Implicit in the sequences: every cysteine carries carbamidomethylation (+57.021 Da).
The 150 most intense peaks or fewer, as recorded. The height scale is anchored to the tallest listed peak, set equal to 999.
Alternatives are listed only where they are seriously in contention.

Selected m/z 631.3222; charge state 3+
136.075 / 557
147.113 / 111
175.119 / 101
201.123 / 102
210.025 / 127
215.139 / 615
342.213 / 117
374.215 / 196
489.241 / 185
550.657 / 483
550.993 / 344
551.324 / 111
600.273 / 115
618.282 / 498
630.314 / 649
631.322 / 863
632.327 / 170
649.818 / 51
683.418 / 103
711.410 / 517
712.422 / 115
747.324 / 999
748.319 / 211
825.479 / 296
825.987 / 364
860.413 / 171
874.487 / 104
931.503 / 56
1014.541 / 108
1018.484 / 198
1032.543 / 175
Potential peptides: {"ILRDNVYGTLEEDAQR": "99%"}
Modifications: none; Elemental formula: C80H130N24O29; Theoretical neutral mass: 1890.9436 Da; Residues whose order the peaks leave open: I1-V6, A14-Q15
Fragment annotation:
- imm Y, 136.075
- y1, 175.119
- int(TL), 215.139
- y3, 374.215
- y4, 489.241
- y5-18, 600.273
- y5, 618.282
- precursor^3+, 631.322
- a6, 683.418
- b6, 711.410
- y6, 747.324
- y7, 860.413
- b7, 874.487
- b8, 931.503
- b9-18, 1014.541
- y9, 1018.484
- b9, 1032.543

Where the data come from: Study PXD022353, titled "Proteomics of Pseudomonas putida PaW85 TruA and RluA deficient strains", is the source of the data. The sample was prepared from Pseudomonas putida KT2440. Conditions of this sample: strain: PaW85 (KT2440 isogenic); material: whole cells; genotype: truA deletion; medium: M9 glucose + casamino acids; time: mid-log phase. Enzymatic digestion was performed using trypsin. Note that the instrument was LTQ Orbitrap XL.